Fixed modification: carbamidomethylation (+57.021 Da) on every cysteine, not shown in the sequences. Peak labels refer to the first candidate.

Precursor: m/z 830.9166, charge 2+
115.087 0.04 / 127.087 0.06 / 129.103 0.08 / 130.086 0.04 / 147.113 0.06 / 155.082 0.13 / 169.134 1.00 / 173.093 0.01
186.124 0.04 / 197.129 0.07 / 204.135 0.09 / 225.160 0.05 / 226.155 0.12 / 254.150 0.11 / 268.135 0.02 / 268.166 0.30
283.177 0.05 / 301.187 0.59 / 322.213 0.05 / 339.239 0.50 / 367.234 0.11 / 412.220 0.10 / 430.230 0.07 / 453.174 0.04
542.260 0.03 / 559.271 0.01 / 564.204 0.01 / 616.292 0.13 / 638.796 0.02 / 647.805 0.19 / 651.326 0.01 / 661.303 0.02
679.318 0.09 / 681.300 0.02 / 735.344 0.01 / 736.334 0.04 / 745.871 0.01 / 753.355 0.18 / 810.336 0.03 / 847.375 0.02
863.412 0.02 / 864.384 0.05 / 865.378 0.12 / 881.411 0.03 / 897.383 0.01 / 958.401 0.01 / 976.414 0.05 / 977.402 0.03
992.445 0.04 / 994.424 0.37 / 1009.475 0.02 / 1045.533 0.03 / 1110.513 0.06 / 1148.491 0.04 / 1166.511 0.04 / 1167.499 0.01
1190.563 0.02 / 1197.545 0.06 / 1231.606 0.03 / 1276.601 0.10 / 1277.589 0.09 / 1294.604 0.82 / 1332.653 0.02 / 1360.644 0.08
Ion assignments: y1+ = 147.113 | y2+ = 204.135 | y3+ = 301.187 | y4+ = 430.230 | y5+ = 559.271 | y6+ = 616.292 | y7+ = 753.355 | y8+ = 881.411 | y9+ = 1009.475 | y10+ = 1110.513 | y11+ = 1197.545 | y12+ = 1294.604 | y12++ = 647.805 | y14++ = 745.871 | b3+ = 268.166 | b4+ = 367.234 | b12+ = 1231.606 | b13+ = 1360.644 | y1-H2O+ = 129.103 | y1-NH3+ = 130.086 | y2-H2O+ = 186.124 | y3-H2O+ = 283.177 | y4-H2O+ = 412.220 | y7-H2O+ = 735.344 | y8-NH3+ = 864.384 | y9-NH3+ = 992.445 | y12-H2O+ = 1276.601 | y12-H2O++ = 638.796 | a4+ = 339.239 | a13+ = 1332.653 | GP-CO internal = 127.087 | GP internal = 155.082 | PV-CO internal = 169.134 | PV internal = 197.129 | GPV internal = 254.150 | HGEE internal = 453.174 | PSTQQ internal = 542.260 | PSTQQH internal = 679.318
Matches:
1) LGPVPSTQQHGEEPGK [almost certain]
Error: -1.8 ppm | Share of listed intensity explained: 81% | Bonds covered: 14 of 15 | Neutral mass: 1659.819 Da

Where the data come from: The sample was sourced from Homo sapiens. Cleaved with trypsin. Fragmentation mode: HCD.